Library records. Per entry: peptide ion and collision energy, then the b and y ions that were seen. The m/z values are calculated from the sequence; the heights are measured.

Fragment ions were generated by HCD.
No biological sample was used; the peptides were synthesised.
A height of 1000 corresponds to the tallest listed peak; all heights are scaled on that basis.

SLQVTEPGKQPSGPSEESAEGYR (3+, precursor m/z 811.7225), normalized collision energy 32
1493.65(7) y14, 1365.59(62) y13, 1268.54(10) y12, 1181.51(13) y11, 1003.46(9) y19²⁺, 940.40(8) y8, 888.41(61) y17²⁺, 812.41(1000) b8, 811.90(304) b16²⁺, 811.38(21) y15²⁺,
811.36(21) y7, 755.39(26) b7, 683.30(24) y13²⁺, 682.32(19) y6, 658.34(7) b6, 595.28(9) y5, 562.75(11) y10²⁺, 529.30(6) b5, 524.25(9) y4, 428.25(12) b4,
395.20(24) y3, 329.18(70) b3, 201.12(31) b2, 175.12(34) y1

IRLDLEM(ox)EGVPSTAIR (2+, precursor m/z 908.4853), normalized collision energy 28
1641.85(74) b15, 1318.67(500) y12, 1205.58(74) y11, 1172.60(375) b10, 1076.54(182) y10, 1016.51(215) b8, 929.51(83) y9, 800.46(549) y8, 740.43(381) b6, 644.37(641) y6,
611.39(73) b5, 498.30(1000) b4, 270.19(80) b2, 175.12(544) y1

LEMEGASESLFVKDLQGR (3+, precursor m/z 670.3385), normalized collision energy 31
1506.79(25) y14, 1378.73(53) y12, 1291.70(44) y11, 1162.66(160) y10, 1075.63(104) y9, 962.54(360) y8, 948.46(109) y17²⁺, 883.94(673) y16²⁺, 818.42(445) y15²⁺, 815.47(286) y7,
753.90(786) y14²⁺, 725.39(148) y13²⁺, 716.40(339) y6, 689.87(289) y12²⁺, 646.35(66) y11²⁺, 588.31(236) y5, 581.83(148) y10²⁺, 538.32(21) y9²⁺, 503.22(29) b4, 481.77(50) y8²⁺,
473.28(236) y4, 374.17(64) b3, 360.20(68) y3, 358.71(7) y6²⁺, 243.13(1000) b2, 232.14(68) y2, 175.12(48) y1

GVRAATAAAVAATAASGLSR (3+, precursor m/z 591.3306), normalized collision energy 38
939.54(71) b11, 904.48(200) y10, 868.50(162) b10, 833.45(265) y9, 769.43(1000) b9, 762.41(331) y8, 698.39(350) b8, 661.36(271) y7, 627.36(124) b7, 627.35(124) b15²⁺,
590.33(326) y6, 519.29(185) y5, 470.27(19) b11²⁺, 455.27(18) b5, 434.75(69) b10²⁺, 432.26(129) y4, 385.22(260) b9²⁺, 349.70(161) b8²⁺, 314.18(19) b7²⁺, 262.15(22) y2,
175.12(250) y1, 157.10(34) b2

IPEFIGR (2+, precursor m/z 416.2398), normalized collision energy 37
718.39(316) y6, 621.34(877) y5, 492.29(1000) y4, 487.26(21) b4, 359.70(159) y6²⁺, 345.22(190) y3, 340.19(7) b3, 311.17(2) y5²⁺, 246.65(3) y4²⁺, 232.14(155) y2,
211.14(28) b2, 175.12(191) y1

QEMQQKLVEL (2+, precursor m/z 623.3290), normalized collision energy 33
988.55(218) y8, 985.51(218) b8, 886.45(373) b7, 773.36(199) b6, 729.45(324) y6, 645.27(351) b5, 601.39(459) y5, 557.78(109) b9²⁺, 517.21(298) b4, 443.73(150) b7²⁺,
389.15(514) b3, 261.14(269) y2, 258.11(907) b2, 132.10(1000) y1

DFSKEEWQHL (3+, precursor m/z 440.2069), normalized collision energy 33
841.38(368) y6, 736.31(45) b6, 712.34(191) y5, 583.30(219) y4, 528.76(460) y8²⁺, 485.24(132) y7²⁺, 397.22(141) y3, 269.16(1000) y2, 263.10(103) b2, 132.10(736) y1